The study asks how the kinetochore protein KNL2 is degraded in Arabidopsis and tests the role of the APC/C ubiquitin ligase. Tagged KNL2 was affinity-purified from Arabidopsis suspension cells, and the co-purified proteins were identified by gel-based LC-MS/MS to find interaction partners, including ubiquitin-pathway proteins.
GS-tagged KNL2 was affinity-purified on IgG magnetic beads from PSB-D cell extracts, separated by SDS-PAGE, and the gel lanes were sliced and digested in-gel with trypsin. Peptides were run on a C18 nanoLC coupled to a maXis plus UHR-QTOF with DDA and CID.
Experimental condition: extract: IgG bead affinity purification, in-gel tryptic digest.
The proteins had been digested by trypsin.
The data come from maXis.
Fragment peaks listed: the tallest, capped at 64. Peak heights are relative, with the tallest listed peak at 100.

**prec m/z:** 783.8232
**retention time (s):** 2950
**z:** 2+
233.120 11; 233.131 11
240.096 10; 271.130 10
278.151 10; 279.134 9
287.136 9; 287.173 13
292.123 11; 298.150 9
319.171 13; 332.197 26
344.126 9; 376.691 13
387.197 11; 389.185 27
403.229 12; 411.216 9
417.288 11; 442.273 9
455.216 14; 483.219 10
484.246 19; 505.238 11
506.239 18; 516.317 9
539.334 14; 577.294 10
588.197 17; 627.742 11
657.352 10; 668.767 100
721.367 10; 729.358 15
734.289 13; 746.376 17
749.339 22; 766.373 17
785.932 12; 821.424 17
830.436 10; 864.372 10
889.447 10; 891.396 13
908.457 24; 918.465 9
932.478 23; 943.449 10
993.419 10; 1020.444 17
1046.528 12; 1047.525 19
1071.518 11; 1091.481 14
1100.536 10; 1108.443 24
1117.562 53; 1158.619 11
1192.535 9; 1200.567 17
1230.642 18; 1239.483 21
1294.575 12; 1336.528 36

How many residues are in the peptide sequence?
13 residues in total.

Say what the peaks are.
| m/z | ion |
|---|---|
| 506.239 | y4 |
| 749.339 | y6 +GW |
| 864.372 | y7 +D |
| 993.419 | y8 +E |
| 1108.443 | y9 +D |
| 1239.483 | y10 +M |
| 1336.528 | y11 +P |
| 668.767 | y11^2 |
| 734.289 | y12^2 +M |
| 344.126 | int. PMD |
| 588.197 | int. PMDED |

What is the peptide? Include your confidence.
VMPMDEDGWEMAR, 0.99

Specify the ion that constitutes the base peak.
m/z 668.767, ion y11^2, the last 11 residues (PMDEDGWEMAR), charge 2+.